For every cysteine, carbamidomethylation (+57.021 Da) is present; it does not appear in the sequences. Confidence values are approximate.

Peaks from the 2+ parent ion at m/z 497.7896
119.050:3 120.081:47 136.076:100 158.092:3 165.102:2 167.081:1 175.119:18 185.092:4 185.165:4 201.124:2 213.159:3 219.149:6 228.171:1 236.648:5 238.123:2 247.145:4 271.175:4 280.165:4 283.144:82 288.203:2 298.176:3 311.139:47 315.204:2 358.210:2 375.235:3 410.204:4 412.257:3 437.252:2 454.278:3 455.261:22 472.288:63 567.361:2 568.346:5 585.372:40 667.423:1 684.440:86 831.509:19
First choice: YFVLPSLR
ID confidence: 0.99
PTMs: none | Elemental formula: C49H75N11O11 | Monoisotopic mass: 993.5648 Da | Precursor mass error: -0.1 ppm | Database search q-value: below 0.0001 | Species: Solanum lycopersicum | Measured neutral mass: 993.565 Da | Stretches of unproven order: none
Matched peaks:
119.050 3 n/a
120.081 47 imm F
136.076 100 imm Y
158.092 3 y1-NH3+
165.102 2 n/a
167.081 1 internal PS-H2O
175.119 18 y1+
185.092 4 internal PS
185.165 4 internal VL-CO
201.124 2 internal SL
213.159 3 internal VL
219.149 6 internal FV-CO
228.171 1 n/a
236.648 5 y4++
238.123 2 n/a
247.145 4 internal FV
271.175 4 y2-NH3+
280.165 4 internal LPS-H2O
283.144 82 a2+
288.203 2 y2+
298.176 3 internal LPS
311.139 47 b2+
315.204 2 n/a
358.210 2 y3-NH3+
375.235 3 y3+
410.204 4 b3+
412.257 3 n/a
437.252 2 n/a
454.278 3 y4-H2O+
455.261 22 y4-NH3+
472.288 63 y4+
567.361 2 y5-H2O+
568.346 5 y5-NH3+
585.372 40 y5+
667.423 1 n/a
684.440 86 y6+
831.509 19 y7+

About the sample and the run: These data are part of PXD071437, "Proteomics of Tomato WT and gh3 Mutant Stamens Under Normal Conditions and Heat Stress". Species of origin: Solanum lycopersicum. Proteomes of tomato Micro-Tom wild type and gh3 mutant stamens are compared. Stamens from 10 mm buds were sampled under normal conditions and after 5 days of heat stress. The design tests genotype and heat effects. The sample: strain: Micro-Tom; material: stamens from 10 mm floral buds. Digestion enzyme: trypsin. Instrument | Q Exactive.